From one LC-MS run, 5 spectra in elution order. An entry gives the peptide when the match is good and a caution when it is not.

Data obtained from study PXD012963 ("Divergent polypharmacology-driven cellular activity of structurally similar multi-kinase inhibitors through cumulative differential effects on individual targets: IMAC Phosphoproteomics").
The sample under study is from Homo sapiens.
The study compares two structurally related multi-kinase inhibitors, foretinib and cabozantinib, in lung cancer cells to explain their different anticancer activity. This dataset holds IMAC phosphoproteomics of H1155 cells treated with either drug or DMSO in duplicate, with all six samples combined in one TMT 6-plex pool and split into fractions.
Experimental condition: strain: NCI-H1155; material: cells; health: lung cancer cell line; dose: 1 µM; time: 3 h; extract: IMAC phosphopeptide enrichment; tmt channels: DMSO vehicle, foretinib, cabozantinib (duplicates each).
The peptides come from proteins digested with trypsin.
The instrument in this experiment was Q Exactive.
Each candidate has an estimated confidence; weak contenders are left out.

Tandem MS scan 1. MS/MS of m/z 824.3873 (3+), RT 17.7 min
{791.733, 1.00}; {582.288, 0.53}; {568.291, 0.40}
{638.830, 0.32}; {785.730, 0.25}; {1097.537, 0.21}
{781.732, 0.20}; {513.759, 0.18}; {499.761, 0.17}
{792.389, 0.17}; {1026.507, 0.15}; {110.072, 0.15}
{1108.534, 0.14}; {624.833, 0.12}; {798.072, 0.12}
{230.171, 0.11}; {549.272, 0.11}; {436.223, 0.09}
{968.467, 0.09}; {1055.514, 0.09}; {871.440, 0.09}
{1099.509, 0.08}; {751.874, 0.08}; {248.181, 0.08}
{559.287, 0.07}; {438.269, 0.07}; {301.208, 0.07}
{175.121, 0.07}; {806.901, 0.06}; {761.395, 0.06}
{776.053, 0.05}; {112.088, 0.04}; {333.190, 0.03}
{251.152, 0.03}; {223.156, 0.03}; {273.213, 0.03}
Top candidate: [TMT6plex]-AHHGEAGHHLPEPS[Phospho]SRETGR (45%) or [TMT6plex]-AHHGEAGHHLPEPSS[Phospho]RETGR (40%)
Identified fragments, assuming the first:
{791.733, 1.00} = precursor-H3PO4+++; {582.288, 0.53} = b9++; {568.291, 0.40} = unassigned
{638.830, 0.32} = b10++; {785.730, 0.25} = unassigned; {1097.537, 0.21} = y10-H3PO4+
{781.732, 0.20} = unassigned; {513.759, 0.18} = b8++; {499.761, 0.17} = unassigned
{792.389, 0.17} = unassigned; {1026.507, 0.15} = b8+; {110.072, 0.15} = immonium H
{1108.534, 0.14} = unassigned; {624.833, 0.12} = unassigned; {798.072, 0.12} = unassigned
{230.171, 0.11} = cleaved tag; {549.272, 0.11} = y10-H3PO4++; {436.223, 0.09} = b7-H2O++
{968.467, 0.09} = y18-H3PO4++; {1055.514, 0.09} = unassigned; {871.440, 0.09} = b7-H2O+
{1099.509, 0.08} = unassigned; {751.874, 0.08} = b12++; {248.181, 0.08} = unassigned
{559.287, 0.07} = unassigned; {438.269, 0.07} = b2+; {301.208, 0.07} = b1+
{175.121, 0.07} = y1+; {806.901, 0.06} = y15-H3PO4++; {761.395, 0.06} = b5+
{776.053, 0.05} = unassigned; {112.088, 0.04} = immonium R-NH3; {333.190, 0.03} = y3+
{251.152, 0.03} = int(HL); {223.156, 0.03} = int(HL-CO); {273.213, 0.03} = a1+

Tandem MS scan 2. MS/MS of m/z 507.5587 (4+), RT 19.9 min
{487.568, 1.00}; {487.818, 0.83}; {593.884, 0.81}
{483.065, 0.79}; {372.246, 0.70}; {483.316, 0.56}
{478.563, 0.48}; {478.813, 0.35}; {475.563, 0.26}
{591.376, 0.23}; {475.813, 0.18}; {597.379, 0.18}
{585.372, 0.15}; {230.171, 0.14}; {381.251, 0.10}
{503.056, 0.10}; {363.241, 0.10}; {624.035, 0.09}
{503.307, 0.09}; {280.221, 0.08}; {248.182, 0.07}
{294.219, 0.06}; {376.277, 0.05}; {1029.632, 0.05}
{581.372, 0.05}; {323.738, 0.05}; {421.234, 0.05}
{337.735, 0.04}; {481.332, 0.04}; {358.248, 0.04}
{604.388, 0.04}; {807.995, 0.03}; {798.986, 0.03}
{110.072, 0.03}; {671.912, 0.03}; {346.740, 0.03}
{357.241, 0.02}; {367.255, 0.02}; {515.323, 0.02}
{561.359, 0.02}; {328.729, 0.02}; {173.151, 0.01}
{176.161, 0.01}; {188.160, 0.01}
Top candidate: [TMT6plex]-K[TMT6plex]SS[Phospho]PQK[TMT6plex]EVK[TMT6plex] (95%) or [TMT6plex]-K[TMT6plex]S[Phospho]SPQK[TMT6plex]EVK[TMT6plex] (5%)
Explained intensity: 46% | Backbone bonds with an ion: 6 of 8
Identified fragments, assuming the first:
{487.568, 1.00} = unassigned; {487.818, 0.83} = unassigned; {593.884, 0.81} = y6++
{483.065, 0.79} = precursor-H3PO4++++; {372.246, 0.70} = b3-H3PO4++; {483.316, 0.56} = precursor-H3PO4++++ M+1
{478.563, 0.48} = unassigned; {478.813, 0.35} = unassigned; {475.563, 0.26} = unassigned
{591.376, 0.23} = unassigned; {475.813, 0.18} = unassigned; {597.379, 0.18} = unassigned
{585.372, 0.15} = y6-NH3++; {230.171, 0.14} = cleaved tag; {381.251, 0.10} = unassigned
{503.056, 0.10} = precursor-H2O++++; {363.241, 0.10} = unassigned; {624.035, 0.09} = unassigned
{503.307, 0.09} = precursor-NH3++++; {280.221, 0.08} = unassigned; {248.182, 0.07} = unassigned
{294.219, 0.06} = b1++; {376.277, 0.05} = y1+; {1029.632, 0.05} = unassigned
{581.372, 0.05} = unassigned; {323.738, 0.05} = unassigned; {421.234, 0.05} = b3++
{337.735, 0.04} = b2++; {481.332, 0.04} = y4++; {358.248, 0.04} = unassigned
{604.388, 0.04} = y3+; {807.995, 0.03} = unassigned; {798.986, 0.03} = unassigned
{110.072, 0.03} = unassigned; {671.912, 0.03} = y8-H3PO4++; {346.740, 0.03} = unassigned
{357.241, 0.02} = unassigned; {367.255, 0.02} = unassigned; {515.323, 0.02} = unassigned
{561.359, 0.02} = unassigned; {328.729, 0.02} = b2-H2O++; {173.151, 0.01} = unassigned
{176.161, 0.01} = unassigned; {188.160, 0.01} = unassigned

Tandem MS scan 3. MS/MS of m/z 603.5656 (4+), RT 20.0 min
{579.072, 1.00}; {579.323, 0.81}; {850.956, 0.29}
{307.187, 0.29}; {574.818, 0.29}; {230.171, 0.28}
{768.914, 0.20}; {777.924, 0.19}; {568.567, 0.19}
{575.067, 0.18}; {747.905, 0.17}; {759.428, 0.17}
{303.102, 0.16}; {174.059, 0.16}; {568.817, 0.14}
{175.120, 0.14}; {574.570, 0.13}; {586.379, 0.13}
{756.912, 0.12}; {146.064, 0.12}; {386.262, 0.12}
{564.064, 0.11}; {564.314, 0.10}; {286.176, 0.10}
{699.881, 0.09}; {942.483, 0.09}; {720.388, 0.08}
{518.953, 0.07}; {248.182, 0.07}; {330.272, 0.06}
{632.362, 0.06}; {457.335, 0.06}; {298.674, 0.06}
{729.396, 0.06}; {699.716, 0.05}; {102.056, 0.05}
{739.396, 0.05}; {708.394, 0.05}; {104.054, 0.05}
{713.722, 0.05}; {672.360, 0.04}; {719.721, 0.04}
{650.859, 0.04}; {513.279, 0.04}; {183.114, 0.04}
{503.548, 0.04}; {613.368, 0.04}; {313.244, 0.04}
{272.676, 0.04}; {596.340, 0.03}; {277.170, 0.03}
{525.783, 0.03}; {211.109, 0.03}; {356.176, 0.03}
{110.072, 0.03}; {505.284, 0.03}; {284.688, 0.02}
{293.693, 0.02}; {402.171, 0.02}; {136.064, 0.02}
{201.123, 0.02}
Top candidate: [Acetyl]-MEVK[TMT6plex]PPPGRPQPDS[Phospho]GRRR (99%)
Explained intensity: 57% | Backbone bonds with an ion: 8 of 17
Identified fragments:
{579.072, 1.00} = precursor-H3PO4++++; {579.323, 0.81} = precursor-H3PO4++++ M+1; {850.956, 0.29} = b13++
{307.187, 0.29} = y5-H3PO4++; {574.818, 0.29} = unassigned; {230.171, 0.28} = cleaved tag
{768.914, 0.20} = unassigned; {777.924, 0.19} = y14-H3PO4++; {568.567, 0.19} = unassigned
{575.067, 0.18} = unassigned; {747.905, 0.17} = unassigned; {759.428, 0.17} = b4+
{303.102, 0.16} = b2+; {174.059, 0.16} = b1+; {568.817, 0.14} = unassigned
{175.120, 0.14} = y1+; {574.570, 0.13} = unassigned; {586.379, 0.13} = int(EVK[TMT6plex])
{756.912, 0.12} = unassigned; {146.064, 0.12} = a1+; {386.262, 0.12} = unassigned
{564.064, 0.11} = unassigned; {564.314, 0.10} = unassigned; {286.176, 0.10} = unassigned
{699.881, 0.09} = unassigned; {942.483, 0.09} = unassigned; {720.388, 0.08} = unassigned
{518.953, 0.07} = unassigned; {248.182, 0.07} = unassigned; {330.272, 0.06} = unassigned
{632.362, 0.06} = b9++; {457.335, 0.06} = unassigned; {298.674, 0.06} = unassigned
{729.396, 0.06} = y13-H3PO4++; {699.716, 0.05} = unassigned; {102.056, 0.05} = immonium E
{739.396, 0.05} = unassigned; {708.394, 0.05} = unassigned; {104.054, 0.05} = immonium M
{713.722, 0.05} = unassigned; {672.360, 0.04} = unassigned; {719.721, 0.04} = unassigned
{650.859, 0.04} = unassigned; {513.279, 0.04} = unassigned; {183.114, 0.04} = unassigned
{503.548, 0.04} = unassigned; {613.368, 0.04} = y5-H3PO4+; {313.244, 0.04} = unassigned
{272.676, 0.04} = y4++; {596.340, 0.03} = unassigned; {277.170, 0.03} = unassigned
{525.783, 0.03} = y9-H3PO4++; {211.109, 0.03} = unassigned; {356.176, 0.03} = y5++
{110.072, 0.03} = unassigned; {505.284, 0.03} = unassigned; {284.688, 0.02} = unassigned
{293.693, 0.02} = unassigned; {402.171, 0.02} = b3+; {136.064, 0.02} = unassigned
{201.123, 0.02} = unassigned

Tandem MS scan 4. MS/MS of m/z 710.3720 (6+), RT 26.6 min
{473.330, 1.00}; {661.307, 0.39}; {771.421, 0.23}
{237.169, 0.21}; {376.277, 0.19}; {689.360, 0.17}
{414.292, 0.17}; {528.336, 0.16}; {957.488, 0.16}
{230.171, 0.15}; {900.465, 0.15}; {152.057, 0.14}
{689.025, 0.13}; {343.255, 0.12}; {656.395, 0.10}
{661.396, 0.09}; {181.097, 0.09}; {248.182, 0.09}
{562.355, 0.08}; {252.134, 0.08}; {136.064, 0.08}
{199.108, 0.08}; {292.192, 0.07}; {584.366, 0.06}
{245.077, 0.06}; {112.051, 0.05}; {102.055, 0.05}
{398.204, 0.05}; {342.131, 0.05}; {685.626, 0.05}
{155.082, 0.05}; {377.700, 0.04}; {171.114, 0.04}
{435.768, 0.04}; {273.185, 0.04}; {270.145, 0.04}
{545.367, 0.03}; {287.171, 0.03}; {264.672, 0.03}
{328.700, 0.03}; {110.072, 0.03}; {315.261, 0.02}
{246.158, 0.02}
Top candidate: [TMT6plex]-LANQDEGPEDEEDEVPK[TMT6plex]K[TMT6plex]QNS[Phospho]PVAPTAQPK[TMT6plex] (85%) or another sequence or form (15%)
Explained intensity: 68% | Backbone bonds with an ion: 10 of 29
Identified fragments:
{473.330, 1.00} = y2+; {661.307, 0.39} = unassigned; {771.421, 0.23} = b5+
{237.169, 0.21} = y2++; {376.277, 0.19} = y1+; {689.360, 0.17} = unassigned
{414.292, 0.17} = b2+; {528.336, 0.16} = b3+; {957.488, 0.16} = b7+
{230.171, 0.15} = cleaved tag; {900.465, 0.15} = b6+; {152.057, 0.14} = unassigned
{689.025, 0.13} = unassigned; {343.255, 0.12} = b1+; {656.395, 0.10} = b4+
{661.396, 0.09} = unassigned; {181.097, 0.09} = int(PT-H2O); {248.182, 0.09} = unassigned
{562.355, 0.08} = unassigned; {252.134, 0.08} = int(APT-H2O); {136.064, 0.08} = unassigned
{199.108, 0.08} = int(PT); {292.192, 0.07} = unassigned; {584.366, 0.06} = y3-NH3+
{245.077, 0.06} = int(DE); {112.051, 0.05} = unassigned; {102.055, 0.05} = immonium E
{398.204, 0.05} = int(PTAQ); {342.131, 0.05} = int(PED); {685.626, 0.05} = unassigned
{155.082, 0.05} = int(GP); {377.700, 0.04} = unassigned; {171.114, 0.04} = int(VA)
{435.768, 0.04} = y6++; {273.185, 0.04} = unassigned; {270.145, 0.04} = int(APT)
{545.367, 0.03} = unassigned; {287.171, 0.03} = unassigned; {264.672, 0.03} = unassigned
{328.700, 0.03} = unassigned; {110.072, 0.03} = unassigned; {315.261, 0.02} = a1+
{246.158, 0.02} = unassigned

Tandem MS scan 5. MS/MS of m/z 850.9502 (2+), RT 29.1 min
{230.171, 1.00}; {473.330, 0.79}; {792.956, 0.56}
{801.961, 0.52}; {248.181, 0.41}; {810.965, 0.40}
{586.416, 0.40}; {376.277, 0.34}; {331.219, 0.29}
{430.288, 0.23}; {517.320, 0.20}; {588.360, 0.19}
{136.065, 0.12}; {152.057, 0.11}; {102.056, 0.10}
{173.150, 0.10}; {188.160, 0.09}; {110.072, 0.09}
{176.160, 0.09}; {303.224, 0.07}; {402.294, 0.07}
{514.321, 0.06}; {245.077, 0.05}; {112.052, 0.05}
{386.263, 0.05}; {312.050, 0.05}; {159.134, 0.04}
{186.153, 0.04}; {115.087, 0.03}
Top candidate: [TMT6plex]-TVSASS[Phospho]TGDLPK[TMT6plex] (45%) or [TMT6plex]-TVSAS[Phospho]STGDLPK[TMT6plex] (40%) or [TMT6plex]-TVSASST[Phospho]GDLPK[TMT6plex] (10%)
Identified fragments, assuming the first:
{230.171, 1.00} = cleaved tag; {473.330, 0.79} = y2+; {792.956, 0.56} = unassigned
{801.961, 0.52} = precursor-H3PO4++; {248.181, 0.41} = unassigned; {810.965, 0.40} = unassigned
{586.416, 0.40} = y3+; {376.277, 0.34} = y1+; {331.219, 0.29} = b1+
{430.288, 0.23} = b2+; {517.320, 0.20} = b3+; {588.360, 0.19} = b4+
{136.065, 0.12} = unassigned; {152.057, 0.11} = unassigned; {102.056, 0.10} = unassigned
{173.150, 0.10} = unassigned; {188.160, 0.09} = unassigned; {110.072, 0.09} = unassigned
{176.160, 0.09} = unassigned; {303.224, 0.07} = a1+; {402.294, 0.07} = a2+
{514.321, 0.06} = unassigned; {245.077, 0.05} = unassigned; {112.052, 0.05} = unassigned
{386.263, 0.05} = unassigned; {312.050, 0.05} = unassigned; {159.134, 0.04} = unassigned
{186.153, 0.04} = unassigned; {115.087, 0.03} = unassigned